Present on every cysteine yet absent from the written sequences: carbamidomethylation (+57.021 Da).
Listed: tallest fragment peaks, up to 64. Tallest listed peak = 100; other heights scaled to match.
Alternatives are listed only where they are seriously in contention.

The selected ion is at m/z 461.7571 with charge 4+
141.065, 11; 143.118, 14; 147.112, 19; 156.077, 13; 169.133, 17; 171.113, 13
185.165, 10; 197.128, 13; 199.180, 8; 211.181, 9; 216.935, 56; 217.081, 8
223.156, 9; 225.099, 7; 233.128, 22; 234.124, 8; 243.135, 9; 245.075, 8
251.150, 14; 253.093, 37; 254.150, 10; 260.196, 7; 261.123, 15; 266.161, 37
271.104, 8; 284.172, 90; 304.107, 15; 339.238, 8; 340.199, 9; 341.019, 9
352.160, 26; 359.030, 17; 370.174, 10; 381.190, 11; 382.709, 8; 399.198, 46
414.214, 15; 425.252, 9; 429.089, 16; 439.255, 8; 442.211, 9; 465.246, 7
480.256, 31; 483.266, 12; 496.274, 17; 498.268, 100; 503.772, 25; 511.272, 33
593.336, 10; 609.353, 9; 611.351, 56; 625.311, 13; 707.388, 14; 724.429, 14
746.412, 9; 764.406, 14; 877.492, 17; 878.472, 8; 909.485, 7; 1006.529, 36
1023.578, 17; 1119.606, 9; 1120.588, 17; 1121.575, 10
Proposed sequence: GGPYLHPVGLELLVDHK (prob. 0.99)
Modifications: none | Chemical formula: C86H134N22O23 | Calculated monoisotopic mass: 1842.9992 Da | Error: +0.0 ppm | Share of listed intensity explained: 47% | Cleavages seen: 9 of 16
Fragment annotation: y1 = 147.112 | y2 = 284.172 | y3 = 399.198 | y4 = 498.268 | y5 = 611.351 | y6 = 724.429 | y9 = 1023.578 | b6 = 625.311 | b10 2+ = 496.274 | b11 = 1120.588 | y2-H2O = 266.161 | y3-H2O = 381.190 | y4-H2O = 480.256 | y5-H2O = 593.336 | PVG internal = 254.150 | VDH internal = 352.160 | YLH internal = 414.214 | LVDH internal = 465.246 | PYLHPV internal = 707.388

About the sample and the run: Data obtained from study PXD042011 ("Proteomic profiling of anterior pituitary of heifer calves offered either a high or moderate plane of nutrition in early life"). Species of origin: Bos taurus. The sample: material: anterior pituitary; treatment: high plane of nutrition; time: 21 weeks of age. Digestion enzyme: trypsin. Fragment spectra were generated by HCD and measured on Q Exactive HF.